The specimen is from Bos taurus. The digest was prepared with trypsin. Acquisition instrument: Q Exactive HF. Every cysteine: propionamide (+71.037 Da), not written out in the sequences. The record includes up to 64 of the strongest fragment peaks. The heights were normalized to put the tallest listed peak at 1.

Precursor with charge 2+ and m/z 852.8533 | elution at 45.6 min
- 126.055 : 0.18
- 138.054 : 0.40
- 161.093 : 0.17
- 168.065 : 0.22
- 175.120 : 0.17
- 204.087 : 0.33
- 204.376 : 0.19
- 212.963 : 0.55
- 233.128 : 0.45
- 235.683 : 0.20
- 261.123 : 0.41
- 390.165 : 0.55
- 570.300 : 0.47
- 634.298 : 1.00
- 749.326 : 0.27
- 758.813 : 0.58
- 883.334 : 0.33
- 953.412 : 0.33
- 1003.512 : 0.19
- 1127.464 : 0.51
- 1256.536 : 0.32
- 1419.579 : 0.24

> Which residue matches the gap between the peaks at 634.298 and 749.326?
Delta = 115.028; match: aspartate (D) (residue mass 115.027).

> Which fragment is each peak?
a2: 161.093
y1: 175.120
int PY-CO: 233.128
int PY: 261.123
int PYE: 390.165
y6-CH4SO: 570.300
y6: 634.298
y7: 749.326
y13++: 758.813
y9: 953.412
y10: 1127.464
y12: 1419.579

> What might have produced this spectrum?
{"TSPYECGFDPM[Oxidation]GSAR": "very high, 99%"}

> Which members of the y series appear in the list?
y1, y6, y7, y9, y10, y12 and y13.